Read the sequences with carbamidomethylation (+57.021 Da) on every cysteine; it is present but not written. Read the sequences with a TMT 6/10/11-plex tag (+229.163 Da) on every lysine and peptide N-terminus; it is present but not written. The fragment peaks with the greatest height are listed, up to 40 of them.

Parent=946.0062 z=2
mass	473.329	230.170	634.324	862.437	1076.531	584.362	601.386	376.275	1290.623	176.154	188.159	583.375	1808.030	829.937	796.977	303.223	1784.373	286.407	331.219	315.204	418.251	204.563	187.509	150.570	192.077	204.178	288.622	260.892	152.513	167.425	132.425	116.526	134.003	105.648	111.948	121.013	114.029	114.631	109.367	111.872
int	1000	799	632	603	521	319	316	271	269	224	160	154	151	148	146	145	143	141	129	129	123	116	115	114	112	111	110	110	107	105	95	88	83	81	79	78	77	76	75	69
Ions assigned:
376.275,y1+
473.329,y2+
601.386,y3+
331.219,b1+
418.251,b2+
634.324,b4+
862.437,b6+
1076.531,b8+
1290.623,b10+
583.375,y3-H2O+
584.362,y3-NH3+
303.223,a1+
230.170,cleaved tag
Proposed sequence: TSTDLDVDVDQPK
Confidence: 0.99
Runners-up: none close
PTMs: only the fixed ones
Molecular formula: C75[13C]8H137N17[15N]2O30
Calculated monoisotopic mass: 1889.9988 Da
Share of listed intensity explained: 63%
Backbone bonds with an ion: 8 of 12
Species: Homo sapiens
Neutral mass: 1889.998 Da
Stretches of unproven order: T3-D4, L5-D6, V7-D8, V9-D10

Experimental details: Sample source (organism): Homo sapiens. Sample conditions: material: secretome (cell culture supernatant). The proteins had been digested by trypsin. Spectra from Q Exactive.